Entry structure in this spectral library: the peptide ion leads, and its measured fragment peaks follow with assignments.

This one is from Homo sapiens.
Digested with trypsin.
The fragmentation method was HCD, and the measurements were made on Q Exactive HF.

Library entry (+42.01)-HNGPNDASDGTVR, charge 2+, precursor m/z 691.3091
> 129.102 31,
> 136.062 67,
> 136.076 15,
> 147.113 16,
> 152.057 122,
> 152.082 218 [a1+],
> 158.092 13 [y1-NH3+],
> 175.119 79 [y1+],
> 179.093 17,
> 180.077 312 [b1+],
> 180.087 12,
> 228.206 12,
> 235.075 12,
> 253.165 58,
> 270.192 32,
> 274.188 11 [y2+],
> 276.110 11 [b2-H2O+],
> 294.120 109 [b2+],
> 351.141 50 [b3+],
> 382.209 16,
> 399.235 35,
> 432.256 113 [y4+],
> 500.282 129,
> 511.251 26,
> 527.292 27,
> 528.277 1000,
> 539.270 28,
> 606.253 11,
> 634.316 31 [y6+],
> 646.319 11,
> 647.350 22,
> 663.292 14,
> 663.346 737,
> 670.305 12,
> 673.390 11,
> 673.787 20,
> 674.293 25,
> 677.263 15 [b6+],
> 682.302 33 [p-H2O++],
> 682.798 76 [p-NH3++],
> 705.351 71 [y7+],
> 820.383 29 [y8+],
> 934.429 16 [y9+],
> 1031.472 74 [y10+],
> 1088.498 109 [y11+],
> 1167.505 12,
> 1168.491 18,
> 1185.507 52 [y12-NH3+],
> 1202.539 145 [y12+],
> 1213.496 13
Estimated confidence: very likely